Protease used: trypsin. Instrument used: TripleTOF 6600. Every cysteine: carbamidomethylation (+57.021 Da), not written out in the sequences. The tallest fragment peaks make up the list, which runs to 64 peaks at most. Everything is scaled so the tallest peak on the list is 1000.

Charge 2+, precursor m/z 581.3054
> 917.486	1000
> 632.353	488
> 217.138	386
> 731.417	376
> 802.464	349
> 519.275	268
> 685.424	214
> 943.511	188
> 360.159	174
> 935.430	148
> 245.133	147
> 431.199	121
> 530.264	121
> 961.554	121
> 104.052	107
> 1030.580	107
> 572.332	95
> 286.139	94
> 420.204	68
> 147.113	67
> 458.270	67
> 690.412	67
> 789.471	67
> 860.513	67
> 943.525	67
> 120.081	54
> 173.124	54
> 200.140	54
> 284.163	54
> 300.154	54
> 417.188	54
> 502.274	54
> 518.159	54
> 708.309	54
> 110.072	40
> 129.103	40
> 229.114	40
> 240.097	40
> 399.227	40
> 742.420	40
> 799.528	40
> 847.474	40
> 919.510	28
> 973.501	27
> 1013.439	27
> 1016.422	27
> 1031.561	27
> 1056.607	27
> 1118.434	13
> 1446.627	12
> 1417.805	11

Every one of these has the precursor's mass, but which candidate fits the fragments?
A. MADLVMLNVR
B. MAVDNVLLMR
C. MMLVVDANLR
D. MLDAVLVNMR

D. How many b and y ions does each candidate match? 5 for A, 2 for B, 1 for C and 12 for D.

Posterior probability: 0.90
Fragment matches:
m/z 917.49: y8
m/z 632.35: y5
m/z 217.14: a2
m/z 731.42: y6
m/z 802.46: y7
m/z 519.28: y4
m/z 360.16: b3
m/z 245.13: b2
m/z 431.20: b4
m/z 530.26: b5
m/z 104.05: imm(M)
m/z 1030.58: y9
m/z 286.14: internal DAV
m/z 420.20: y3
m/z 300.15: internal LDA
m/z 502.27: a5
m/z 399.23: internal LDAV
m/z 742.42: b7